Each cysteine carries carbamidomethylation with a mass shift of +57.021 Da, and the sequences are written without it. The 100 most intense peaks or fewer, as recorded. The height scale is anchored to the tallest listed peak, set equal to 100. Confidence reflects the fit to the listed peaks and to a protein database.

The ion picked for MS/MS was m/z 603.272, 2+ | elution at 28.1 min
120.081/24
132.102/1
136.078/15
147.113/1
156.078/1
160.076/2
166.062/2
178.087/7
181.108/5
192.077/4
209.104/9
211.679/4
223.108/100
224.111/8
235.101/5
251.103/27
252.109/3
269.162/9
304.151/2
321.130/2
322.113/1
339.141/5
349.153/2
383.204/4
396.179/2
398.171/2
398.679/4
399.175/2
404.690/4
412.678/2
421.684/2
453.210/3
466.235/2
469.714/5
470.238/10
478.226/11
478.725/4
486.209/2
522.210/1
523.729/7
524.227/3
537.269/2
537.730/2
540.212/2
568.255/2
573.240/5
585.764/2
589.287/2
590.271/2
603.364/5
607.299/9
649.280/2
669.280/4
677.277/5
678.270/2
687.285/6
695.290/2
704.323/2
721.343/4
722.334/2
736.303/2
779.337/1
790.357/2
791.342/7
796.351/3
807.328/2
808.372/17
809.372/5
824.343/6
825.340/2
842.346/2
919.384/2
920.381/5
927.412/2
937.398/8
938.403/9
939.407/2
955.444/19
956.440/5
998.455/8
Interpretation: SYFSNHSNHI (confidence 0.99)
Modified residues: none
Chemical formula: C53H72N16O17
Cleavages seen: 8 of 9
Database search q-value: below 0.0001
Source protein: GDP-perosamine synthase (BruAb1_0544, Q57EK4)
Location: 358-367
Organism: Brucella abortus
Assignments: 223.108 is a2, 251.103 is b2, 120.081 is immonium F, 955.444 is y8, 808.372 is y7, 136.078 is immonium Y, 478.226 is y8^2, 470.238 is y4, 269.162 is y2, 607.299 is y5, 938.403 is y8-17, 224.111 is a2+i, 937.398 is b8, 791.342 is y7-17, 339.141 is internal SNH, 809.372 is y7+i, 469.714 is y8-17^2, 956.440 is y8+i, 478.725 is y8^2+i, 404.690 is y7^2, 721.343 is y6, 383.204 is y3, 453.210 is y4-17, 252.109 is internal NH, 704.323 is y6-17, 398.171 is b3, 321.130 is internal SNH-18, 939.407 is y8-17+i, 486.209 is internal FSNH, 590.271 is y5-17, 919.384 is b8-18, 589.287 is y5-18, 537.730 is b9^2, 790.357 is y7-18, 736.303 is b6, 304.151 is y5^2, 396.179 is y7-17^2, 349.153 is internal FSN, 132.102 is y1

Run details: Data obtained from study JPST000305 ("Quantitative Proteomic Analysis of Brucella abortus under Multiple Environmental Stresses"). The origin of the sample is Brucella abortus. Proteolysis was carried out with trypsin. Instrument | Q Exactive.